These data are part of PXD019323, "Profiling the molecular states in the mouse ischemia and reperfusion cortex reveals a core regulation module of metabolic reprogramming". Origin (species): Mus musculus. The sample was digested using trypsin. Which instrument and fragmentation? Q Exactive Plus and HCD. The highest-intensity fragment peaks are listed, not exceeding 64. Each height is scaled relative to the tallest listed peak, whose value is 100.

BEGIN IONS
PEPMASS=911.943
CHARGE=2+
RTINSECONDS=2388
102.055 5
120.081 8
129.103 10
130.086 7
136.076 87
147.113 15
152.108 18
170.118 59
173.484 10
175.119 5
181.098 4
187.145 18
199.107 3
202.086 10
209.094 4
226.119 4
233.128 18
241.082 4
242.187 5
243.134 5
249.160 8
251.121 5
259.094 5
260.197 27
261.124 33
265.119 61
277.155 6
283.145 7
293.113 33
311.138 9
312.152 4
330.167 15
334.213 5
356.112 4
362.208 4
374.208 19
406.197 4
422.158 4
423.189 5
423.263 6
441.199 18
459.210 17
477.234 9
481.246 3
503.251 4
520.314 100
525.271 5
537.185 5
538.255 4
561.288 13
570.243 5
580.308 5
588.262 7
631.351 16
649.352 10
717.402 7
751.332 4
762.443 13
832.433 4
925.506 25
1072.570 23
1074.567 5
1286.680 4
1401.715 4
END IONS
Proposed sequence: YEEDK(hib)FYLEPYLK
Estimated confidence: probable
Modifications: hydroxyisobutyrylation on K5 | Chemical formula: C88H123N15O27 | Calculated monoisotopic mass: 1821.8713 Da | Matched intensity: 76% | Bonds covered: 11 of 12 | Source protein: Cytochrome b-c1 complex subunit 7 (Uqcrb, Q9D855) | Residues: 84-96 | Species: Mus musculus
Annotation:
  102.055 immonium E
  120.081 immonium F
  129.103 y(1)-H2O
  130.086 y(1)-NH3
  136.076 immonium Y
  147.113 y(1)
  233.128 internal-PY-CO
  241.082 internal-EE-H2O
  242.187 y(2)-H2O
  243.134 internal-LE
  249.160 internal-YL-CO
  259.094 internal-EE
  260.197 y(2)
  261.124 internal-PY
  265.119 a(2)
  277.155 internal-YL
  283.145 internal-FY-CO
  293.113 b(2)
  311.138 internal-FY
  330.167 internal-DK(hib)
  334.213 internal-K(hib)F-CO
  362.208 internal-K(hib)F
  374.208 internal-PYL
  406.197 internal-YLE
  422.158 b(3)
  423.263 y(3)
  441.199 internal-EDK(hib)-H2O
  459.210 internal-EDK(hib)
  477.234 internal-DK(hib)F
  503.251 internal-YLEP
  520.314 y(4)
  525.271 internal-K(hib)FY
  537.185 b(4)
  631.351 y(5)-H2O
  649.352 y(5)
  762.443 y(6)
  925.506 y(7)
  1072.570 y(8)
  1401.715 y(10)